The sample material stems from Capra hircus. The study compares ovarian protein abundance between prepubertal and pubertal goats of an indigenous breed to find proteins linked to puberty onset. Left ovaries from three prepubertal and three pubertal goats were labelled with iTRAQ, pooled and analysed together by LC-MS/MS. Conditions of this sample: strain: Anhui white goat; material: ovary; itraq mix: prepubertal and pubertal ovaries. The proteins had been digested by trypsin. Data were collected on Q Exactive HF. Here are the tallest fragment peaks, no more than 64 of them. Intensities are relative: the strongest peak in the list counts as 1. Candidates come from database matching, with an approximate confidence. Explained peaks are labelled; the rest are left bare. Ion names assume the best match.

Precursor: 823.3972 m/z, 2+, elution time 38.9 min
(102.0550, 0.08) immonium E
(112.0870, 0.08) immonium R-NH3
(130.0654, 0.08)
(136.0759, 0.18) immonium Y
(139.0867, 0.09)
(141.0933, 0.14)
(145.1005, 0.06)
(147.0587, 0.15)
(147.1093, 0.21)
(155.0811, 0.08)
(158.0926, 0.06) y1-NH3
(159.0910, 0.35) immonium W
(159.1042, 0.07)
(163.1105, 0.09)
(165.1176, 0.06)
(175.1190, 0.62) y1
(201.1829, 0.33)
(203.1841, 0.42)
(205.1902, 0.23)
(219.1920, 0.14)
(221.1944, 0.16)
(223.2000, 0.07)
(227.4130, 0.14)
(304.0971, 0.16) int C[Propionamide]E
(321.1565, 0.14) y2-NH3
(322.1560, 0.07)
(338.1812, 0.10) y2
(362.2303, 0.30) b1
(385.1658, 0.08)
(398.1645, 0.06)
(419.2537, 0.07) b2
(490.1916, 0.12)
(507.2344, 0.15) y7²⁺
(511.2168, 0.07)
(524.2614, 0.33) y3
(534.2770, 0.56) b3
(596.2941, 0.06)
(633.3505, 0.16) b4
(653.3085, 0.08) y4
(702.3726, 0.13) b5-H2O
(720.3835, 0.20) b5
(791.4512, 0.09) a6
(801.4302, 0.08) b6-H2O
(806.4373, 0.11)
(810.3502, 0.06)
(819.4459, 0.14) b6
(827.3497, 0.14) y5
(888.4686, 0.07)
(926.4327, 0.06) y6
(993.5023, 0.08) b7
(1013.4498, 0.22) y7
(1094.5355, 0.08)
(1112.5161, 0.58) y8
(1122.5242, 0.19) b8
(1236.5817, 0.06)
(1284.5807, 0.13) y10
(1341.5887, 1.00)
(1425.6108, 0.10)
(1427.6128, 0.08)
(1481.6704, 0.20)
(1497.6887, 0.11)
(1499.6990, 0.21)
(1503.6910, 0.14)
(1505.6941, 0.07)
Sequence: [iTRAQ8plex]-GGDVSVC[Propionamide]EWYR
Chance of being right: 90%
PTMs: an iTRAQ 8-plex tag on the N-terminus and propionamide on C7
Chemical formula: C65[13C]7H108N19[15N]O22S
Mass error: -4.5 ppm
Share of listed intensity explained: 51%
Cleavages seen: 10 of 10
Observed mass: 1644.780 Da
Order not fixed by the main ion series: none